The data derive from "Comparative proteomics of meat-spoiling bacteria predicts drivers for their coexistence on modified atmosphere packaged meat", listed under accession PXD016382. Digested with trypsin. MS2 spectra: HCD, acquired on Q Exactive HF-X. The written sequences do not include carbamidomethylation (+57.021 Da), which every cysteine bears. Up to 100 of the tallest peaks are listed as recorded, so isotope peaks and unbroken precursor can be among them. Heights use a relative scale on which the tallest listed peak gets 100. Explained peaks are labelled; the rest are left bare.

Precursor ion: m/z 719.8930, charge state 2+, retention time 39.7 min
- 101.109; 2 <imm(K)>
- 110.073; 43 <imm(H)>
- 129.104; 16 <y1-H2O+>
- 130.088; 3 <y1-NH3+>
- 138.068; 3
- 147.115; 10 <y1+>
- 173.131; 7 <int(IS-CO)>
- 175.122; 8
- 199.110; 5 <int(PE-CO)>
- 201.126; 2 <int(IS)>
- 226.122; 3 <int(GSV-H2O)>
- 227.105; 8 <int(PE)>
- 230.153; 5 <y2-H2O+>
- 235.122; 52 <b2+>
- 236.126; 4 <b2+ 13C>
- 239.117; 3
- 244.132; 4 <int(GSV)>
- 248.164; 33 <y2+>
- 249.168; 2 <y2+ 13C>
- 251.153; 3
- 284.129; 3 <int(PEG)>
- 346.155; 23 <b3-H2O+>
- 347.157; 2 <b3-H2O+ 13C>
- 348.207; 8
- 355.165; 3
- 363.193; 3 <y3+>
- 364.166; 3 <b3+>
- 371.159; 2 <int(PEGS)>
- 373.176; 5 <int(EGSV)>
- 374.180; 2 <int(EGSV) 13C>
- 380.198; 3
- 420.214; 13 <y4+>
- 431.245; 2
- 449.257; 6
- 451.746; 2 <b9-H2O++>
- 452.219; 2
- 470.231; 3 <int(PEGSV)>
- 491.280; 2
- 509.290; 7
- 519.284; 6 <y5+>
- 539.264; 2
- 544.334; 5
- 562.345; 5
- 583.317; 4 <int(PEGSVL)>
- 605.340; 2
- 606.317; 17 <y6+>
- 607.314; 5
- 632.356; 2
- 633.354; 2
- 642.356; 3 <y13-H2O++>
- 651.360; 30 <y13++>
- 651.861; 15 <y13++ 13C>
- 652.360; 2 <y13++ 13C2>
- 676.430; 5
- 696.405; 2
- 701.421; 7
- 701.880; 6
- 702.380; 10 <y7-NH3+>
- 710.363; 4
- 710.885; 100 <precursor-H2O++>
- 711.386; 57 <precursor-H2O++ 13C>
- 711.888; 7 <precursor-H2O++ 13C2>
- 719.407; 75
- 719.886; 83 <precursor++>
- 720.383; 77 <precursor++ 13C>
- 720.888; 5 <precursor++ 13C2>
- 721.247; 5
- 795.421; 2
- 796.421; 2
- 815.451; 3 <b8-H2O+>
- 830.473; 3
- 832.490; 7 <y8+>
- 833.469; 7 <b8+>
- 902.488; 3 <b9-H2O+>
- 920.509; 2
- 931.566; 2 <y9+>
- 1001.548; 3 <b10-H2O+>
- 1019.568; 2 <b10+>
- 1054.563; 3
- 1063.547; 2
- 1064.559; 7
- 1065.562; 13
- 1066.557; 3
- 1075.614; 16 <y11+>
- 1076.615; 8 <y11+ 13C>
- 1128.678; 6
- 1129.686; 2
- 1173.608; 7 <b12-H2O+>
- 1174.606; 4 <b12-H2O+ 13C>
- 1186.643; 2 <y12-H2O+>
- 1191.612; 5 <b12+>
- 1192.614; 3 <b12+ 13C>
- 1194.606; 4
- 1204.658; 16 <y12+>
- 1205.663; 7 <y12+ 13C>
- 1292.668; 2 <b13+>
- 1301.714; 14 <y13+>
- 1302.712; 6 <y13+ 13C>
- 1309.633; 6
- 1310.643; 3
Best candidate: HPEGSVLISVGDTK
How sure: 99%
Calculated monoisotopic mass: 1437.7464 Da; Precursor error: +17.4 ppm; Explained intensity: 77%; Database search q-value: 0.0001